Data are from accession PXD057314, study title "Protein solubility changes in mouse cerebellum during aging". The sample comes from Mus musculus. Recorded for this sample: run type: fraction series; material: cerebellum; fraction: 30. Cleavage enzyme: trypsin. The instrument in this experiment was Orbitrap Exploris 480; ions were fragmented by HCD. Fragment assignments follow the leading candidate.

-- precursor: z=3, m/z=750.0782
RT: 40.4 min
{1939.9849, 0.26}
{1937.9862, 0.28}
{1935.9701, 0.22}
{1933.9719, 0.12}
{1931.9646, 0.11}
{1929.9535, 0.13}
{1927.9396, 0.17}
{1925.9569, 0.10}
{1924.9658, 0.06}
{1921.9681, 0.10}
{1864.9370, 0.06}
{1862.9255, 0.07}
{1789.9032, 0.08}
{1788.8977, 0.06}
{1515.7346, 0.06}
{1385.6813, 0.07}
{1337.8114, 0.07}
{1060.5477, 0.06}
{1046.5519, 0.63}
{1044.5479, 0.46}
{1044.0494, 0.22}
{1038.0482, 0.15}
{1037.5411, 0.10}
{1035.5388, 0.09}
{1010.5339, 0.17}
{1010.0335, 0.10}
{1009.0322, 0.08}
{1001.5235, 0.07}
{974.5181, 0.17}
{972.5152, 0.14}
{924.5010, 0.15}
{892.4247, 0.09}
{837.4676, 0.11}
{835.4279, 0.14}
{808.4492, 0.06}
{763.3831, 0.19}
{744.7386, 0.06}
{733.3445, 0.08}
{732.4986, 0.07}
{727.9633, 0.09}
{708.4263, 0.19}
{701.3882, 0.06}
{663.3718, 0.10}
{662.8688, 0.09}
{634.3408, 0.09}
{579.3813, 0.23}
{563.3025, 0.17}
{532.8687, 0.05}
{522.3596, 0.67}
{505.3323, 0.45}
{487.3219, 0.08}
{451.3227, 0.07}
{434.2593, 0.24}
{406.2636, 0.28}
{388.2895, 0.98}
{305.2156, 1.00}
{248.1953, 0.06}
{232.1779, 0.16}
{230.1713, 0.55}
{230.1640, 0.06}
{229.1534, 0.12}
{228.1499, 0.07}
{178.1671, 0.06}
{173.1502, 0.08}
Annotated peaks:
* 579.3813 = y2
* 708.4263 = y3
* 837.4676 = y4
* 924.5010 = y5
* 434.2593 = b1
* 563.3025 = b2
* 634.3408 = b3
* 763.3831 = b4
* 892.4247 = b5
* 662.8688 = b6++
* 835.4279 = b9++
* 406.2636 = a1
* 305.2156 = intact tag
* 663.3718 = b6++ 13C
Ranked matches:
1) [TMTpro]-EEAEEK[TMTpro]SEEK[TMTpro]Q, 0.99
Modifications: a TMTpro tag on the N-terminus, a TMTpro tag on K6 and a TMTpro tag on K10
Elemental formula: C77[13C]21H161N17[15N]6O35
Calculated mass: 2247.2052 Da
Precursor error: +3.4 ppm
Bonds covered: 9 of 10
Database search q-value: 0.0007
Protein match: Ran-specific GTPase-activating protein (Ranbp1, P34022)
Location: 193-203
Order not fixed by the main ion series: K10-Q11